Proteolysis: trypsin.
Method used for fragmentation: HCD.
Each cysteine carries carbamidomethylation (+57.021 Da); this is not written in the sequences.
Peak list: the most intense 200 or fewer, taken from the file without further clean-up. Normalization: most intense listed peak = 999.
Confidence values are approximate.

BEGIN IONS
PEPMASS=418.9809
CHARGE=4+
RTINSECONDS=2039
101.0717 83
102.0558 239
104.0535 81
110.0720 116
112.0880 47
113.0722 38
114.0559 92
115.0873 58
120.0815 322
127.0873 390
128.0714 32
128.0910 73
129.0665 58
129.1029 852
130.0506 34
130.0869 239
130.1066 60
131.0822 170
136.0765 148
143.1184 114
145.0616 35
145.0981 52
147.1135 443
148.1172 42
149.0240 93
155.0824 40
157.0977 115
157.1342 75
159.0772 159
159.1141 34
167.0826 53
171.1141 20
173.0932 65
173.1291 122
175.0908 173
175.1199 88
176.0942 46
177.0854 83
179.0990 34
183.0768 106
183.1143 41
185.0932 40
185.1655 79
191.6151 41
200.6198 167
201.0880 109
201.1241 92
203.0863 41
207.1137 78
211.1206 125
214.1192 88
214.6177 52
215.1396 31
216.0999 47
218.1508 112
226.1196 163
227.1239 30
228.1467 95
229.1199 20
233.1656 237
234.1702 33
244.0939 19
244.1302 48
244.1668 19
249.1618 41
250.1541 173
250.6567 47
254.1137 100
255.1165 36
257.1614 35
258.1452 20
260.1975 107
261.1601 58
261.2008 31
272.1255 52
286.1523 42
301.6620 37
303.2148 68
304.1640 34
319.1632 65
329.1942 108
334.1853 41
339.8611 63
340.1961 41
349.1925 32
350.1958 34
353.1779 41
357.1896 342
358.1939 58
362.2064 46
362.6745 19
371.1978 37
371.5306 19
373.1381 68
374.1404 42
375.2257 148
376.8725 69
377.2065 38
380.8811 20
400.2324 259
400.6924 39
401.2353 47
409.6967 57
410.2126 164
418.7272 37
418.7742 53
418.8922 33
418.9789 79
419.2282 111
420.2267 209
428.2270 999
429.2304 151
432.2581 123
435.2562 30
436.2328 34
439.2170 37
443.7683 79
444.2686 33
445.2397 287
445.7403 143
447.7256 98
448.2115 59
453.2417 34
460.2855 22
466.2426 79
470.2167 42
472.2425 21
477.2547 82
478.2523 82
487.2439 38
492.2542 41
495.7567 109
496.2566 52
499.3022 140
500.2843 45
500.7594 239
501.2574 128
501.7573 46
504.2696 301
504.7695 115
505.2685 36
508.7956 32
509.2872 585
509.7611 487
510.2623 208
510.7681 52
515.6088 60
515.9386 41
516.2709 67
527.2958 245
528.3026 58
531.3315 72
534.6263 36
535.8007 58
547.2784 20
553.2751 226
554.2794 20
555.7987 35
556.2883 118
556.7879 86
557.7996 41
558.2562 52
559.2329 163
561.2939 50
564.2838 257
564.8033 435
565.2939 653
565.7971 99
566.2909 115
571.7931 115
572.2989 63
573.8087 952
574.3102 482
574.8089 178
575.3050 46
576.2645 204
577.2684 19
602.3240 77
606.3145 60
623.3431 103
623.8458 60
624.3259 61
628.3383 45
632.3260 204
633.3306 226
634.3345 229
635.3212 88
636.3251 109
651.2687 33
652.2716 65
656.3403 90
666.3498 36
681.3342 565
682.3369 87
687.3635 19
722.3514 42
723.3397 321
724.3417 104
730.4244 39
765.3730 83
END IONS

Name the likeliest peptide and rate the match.
  AREAVEMRAQVERK (confidence 0.99)

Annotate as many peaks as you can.
147.1135 [y1 +K]; 303.2148 [y2 +R]; 432.2581 [y3 +E]; 531.3315 [y4 +V]; 730.4244 [y6 +AQ]; 443.7683 [y7++ +R]; 509.2872 [y8++ +M]; 339.8611 [y8+++]; 573.8087 [y9++ +E]; 623.3431 [y10++ +V]; 534.6263 [y13+++ +REA]; 228.1467 [b2 +AR]; 357.1896 [b3 +E]; 179.0990 [b3++]; 428.2270 [b4 +A]; 214.6177 [b4++]; 527.2958 [b5 +V]; 656.3403 [b6 +E]; 472.2425 [b8++ +MR]; 571.7931 [b10++ +AQ]; 129.1029 [y1-H2O]; 130.0869 [y1-NH3]; 257.1614 [y4-H2O++]; 435.2562 [y7-NH3++]; 500.2843 [y8-H2O++]; 564.8033 [y9-H2O++]; 565.2939 [y9-NH3++]; 211.1206 [b2-NH3]; 410.2126 [b4-H2O]; 329.1942 [a3]; 400.2324 [a4]; 499.3022 [a5]; 418.9789 [precursor++++]; 487.2439 [internal MRAQ]; 101.0717 [Imm-Q]; 102.0558 [Imm-E]; 104.0535 [Imm-M]; 112.0880 [Imm-R-NH3]; 130.1066 [y1-H2O iso1]; 148.1172 [y1 iso1]; 340.1961 [y8+++ iso1]; 358.1939 [b3 iso1]; 401.2353 [a4 iso1]; 419.2282 [precursor++++ iso1]; 429.2304 [b4 iso1]; 444.2686 [y7++ iso1]; 528.3026 [b5 iso1]; 565.7971 [y9-NH3++ iso1]; 572.2989 [b10++ iso1]; 574.3102 [y9++ iso1]; 574.8089 [y9++ iso2]; 575.3050 [y9++ iso3]; 623.8458 [y10++ iso1]

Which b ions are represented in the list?
b2, b3, b4, b5, b6, b8 and b10.